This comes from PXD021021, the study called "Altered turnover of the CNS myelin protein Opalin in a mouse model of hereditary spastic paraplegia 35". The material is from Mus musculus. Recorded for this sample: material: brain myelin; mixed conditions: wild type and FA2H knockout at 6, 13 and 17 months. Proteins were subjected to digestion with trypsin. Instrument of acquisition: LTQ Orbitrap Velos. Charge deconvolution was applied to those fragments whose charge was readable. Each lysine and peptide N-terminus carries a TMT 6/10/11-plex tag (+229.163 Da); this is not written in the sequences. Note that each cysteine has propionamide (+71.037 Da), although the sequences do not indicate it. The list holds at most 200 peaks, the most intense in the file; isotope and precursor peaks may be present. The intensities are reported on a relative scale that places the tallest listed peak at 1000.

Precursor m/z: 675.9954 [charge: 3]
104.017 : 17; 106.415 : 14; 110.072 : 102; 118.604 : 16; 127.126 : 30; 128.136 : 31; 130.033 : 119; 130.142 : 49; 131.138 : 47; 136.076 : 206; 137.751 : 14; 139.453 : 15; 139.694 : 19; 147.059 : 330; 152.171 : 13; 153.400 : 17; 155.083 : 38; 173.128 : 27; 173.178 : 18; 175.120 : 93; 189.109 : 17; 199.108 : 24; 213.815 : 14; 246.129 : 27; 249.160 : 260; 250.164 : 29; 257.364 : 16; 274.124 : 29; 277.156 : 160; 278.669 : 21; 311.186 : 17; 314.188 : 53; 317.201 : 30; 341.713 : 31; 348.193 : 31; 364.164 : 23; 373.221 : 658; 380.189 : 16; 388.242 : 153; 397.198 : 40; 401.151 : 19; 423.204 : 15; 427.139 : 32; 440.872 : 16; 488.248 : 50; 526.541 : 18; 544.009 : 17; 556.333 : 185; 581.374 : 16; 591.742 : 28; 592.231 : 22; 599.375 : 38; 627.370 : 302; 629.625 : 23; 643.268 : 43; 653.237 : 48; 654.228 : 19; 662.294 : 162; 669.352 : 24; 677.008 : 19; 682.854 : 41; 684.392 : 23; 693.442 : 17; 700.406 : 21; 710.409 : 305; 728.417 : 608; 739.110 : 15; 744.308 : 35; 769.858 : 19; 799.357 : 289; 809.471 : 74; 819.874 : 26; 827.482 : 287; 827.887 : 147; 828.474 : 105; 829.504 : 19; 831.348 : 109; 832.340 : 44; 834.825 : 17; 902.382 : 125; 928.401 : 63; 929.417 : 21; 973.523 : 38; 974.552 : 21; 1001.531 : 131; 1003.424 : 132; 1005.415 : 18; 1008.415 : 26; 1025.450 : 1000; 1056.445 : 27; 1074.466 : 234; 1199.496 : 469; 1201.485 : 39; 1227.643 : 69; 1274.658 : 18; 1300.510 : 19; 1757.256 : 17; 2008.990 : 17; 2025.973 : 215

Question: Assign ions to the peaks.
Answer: y1 +R = 175.120 | y3 +PT = 373.221 | y4 +D = 488.248 | y5 +C = 662.294 | y6 +H = 799.357 | y7 +E = 928.401 | y8 +P = 1025.450 | y9 +C = 1199.496 | y14++ = 819.874 | b1 +S = 317.201 | b2 +A = 388.242 | b4 +PA = 556.333 | b5 +A = 627.370 | b6 +T = 728.417 | b7 +V = 827.482 | b8 +C = 1001.531 | b10 +PE = 1227.643 | b11++ +H = 682.854 | y8-NH3 = 1008.415 | y9-NH3++ = 591.742 | b6-H2O = 710.409 | b7-H2O = 809.471 | a5 = 599.375 | prec = 2025.973 | int(PT) = 199.108 | int(VC-CO) = 246.129 | int(VC) = 274.124 | int(PEH) = 364.164 | int(CPE) = 401.151 | int(HCD) = 427.139 | int(PEHCD) = 653.237 | Imm-H = 110.072 | reporter ion = 127.126 | reporter ion = 128.136 | reporter ion = 130.142 | reporter ion = 131.138

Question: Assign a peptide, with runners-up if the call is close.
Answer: SAPAATVCPEHCDPTR
Conf.: firm, 99%

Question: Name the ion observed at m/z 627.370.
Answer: The identity of the m/z 627.370 peak is b5: the first 5 residues (SAPAA), charge 1+.

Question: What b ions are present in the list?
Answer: b1, b2, b4, b5, b6, b7, b8, b10 and b11.

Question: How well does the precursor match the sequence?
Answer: Calc. m/z 675.9943, error +1.6 ppm.